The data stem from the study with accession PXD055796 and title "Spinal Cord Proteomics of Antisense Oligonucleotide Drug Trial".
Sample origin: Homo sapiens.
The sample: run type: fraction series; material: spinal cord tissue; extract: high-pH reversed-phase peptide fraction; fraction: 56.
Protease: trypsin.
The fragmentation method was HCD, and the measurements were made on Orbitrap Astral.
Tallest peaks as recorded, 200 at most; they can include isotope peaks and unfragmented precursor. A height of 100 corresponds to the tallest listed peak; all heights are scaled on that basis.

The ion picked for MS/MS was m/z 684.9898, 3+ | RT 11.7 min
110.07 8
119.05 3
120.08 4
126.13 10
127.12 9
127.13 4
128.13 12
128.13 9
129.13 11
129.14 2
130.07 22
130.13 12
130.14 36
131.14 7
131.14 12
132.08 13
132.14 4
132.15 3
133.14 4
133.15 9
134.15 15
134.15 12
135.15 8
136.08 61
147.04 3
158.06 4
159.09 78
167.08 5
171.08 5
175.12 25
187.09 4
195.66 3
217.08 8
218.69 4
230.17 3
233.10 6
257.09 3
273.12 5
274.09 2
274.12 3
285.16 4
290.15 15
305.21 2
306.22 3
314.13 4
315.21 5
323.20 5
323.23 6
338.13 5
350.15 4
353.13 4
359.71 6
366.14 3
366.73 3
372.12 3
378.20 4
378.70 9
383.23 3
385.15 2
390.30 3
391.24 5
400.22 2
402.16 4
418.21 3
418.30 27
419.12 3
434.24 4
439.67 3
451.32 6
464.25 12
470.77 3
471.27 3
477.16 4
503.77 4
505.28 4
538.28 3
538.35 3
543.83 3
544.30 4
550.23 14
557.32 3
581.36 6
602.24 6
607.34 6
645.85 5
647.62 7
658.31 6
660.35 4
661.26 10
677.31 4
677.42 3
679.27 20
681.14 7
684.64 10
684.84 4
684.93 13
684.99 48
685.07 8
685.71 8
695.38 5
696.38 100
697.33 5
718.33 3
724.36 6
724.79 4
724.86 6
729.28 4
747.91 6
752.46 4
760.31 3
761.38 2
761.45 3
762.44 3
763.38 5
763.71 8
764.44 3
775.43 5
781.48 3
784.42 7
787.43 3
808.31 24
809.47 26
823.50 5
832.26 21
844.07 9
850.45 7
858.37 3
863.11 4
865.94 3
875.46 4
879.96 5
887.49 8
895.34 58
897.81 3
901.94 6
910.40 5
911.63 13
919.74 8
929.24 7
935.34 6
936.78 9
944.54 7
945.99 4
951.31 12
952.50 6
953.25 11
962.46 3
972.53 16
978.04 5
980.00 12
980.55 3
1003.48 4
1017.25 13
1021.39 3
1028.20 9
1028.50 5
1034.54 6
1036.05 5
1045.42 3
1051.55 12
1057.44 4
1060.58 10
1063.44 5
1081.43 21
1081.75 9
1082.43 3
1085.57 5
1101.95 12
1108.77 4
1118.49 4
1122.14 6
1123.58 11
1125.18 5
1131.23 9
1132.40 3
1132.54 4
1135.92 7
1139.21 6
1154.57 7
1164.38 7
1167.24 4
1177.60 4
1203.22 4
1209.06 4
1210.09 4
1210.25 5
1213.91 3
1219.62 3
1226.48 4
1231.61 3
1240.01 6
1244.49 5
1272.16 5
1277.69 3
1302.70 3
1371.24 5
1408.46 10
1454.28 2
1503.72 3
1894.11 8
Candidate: [TMTpro]-LYDIYWSEEMEDR (confident)
Theoretical neutral mass: 2051.9471 Da | Share of listed intensity explained: 48% | Source protein: Ribonuclease inhibitor (RNH1, P13489) | Residues: 434-446 | Observed mass: 2051.948 Da | Residues whose order the peaks leave open: M10-E11
Peak annotations: 175.12 y1 +R, 290.15 y2 +D, 550.23 y4 +ME, 679.27 y5 +E, 808.31 y6 +E, 895.34 y7 +S, 1081.43 y8 +W, 1244.49 y9 +Y, 418.30 b1 +[TMTpro]-L, 581.36 b2 +Y, 696.38 b3 +D, 809.47 b4 +I, 972.53 b5 +Y, 273.12 y2-17, 402.16 y3-17, 661.26 y5-18, 1226.48 y9-18, 390.30 a1, 944.54 a5, 684.99 precursor^3, 217.08 int. SE, 274.12 int. WS, 350.15 int. YW, 477.16 int. SEEM, 136.08 Y immonium, 159.09 W immonium, 305.21 intact tag, 126.13 tag reporter, 127.12 tag reporter, 127.13 tag reporter, 128.13 tag reporter, 128.13 tag reporter, 129.13 tag reporter, 129.14 tag reporter, 130.13 tag reporter, 130.14 tag reporter, 131.14 tag reporter, 131.14 tag reporter, 132.14 tag reporter, 132.15 tag reporter, 133.14 tag reporter, 133.15 tag reporter, 134.15 tag reporter, 134.15 tag reporter, 135.15 tag reporter, 1082.43 y8+i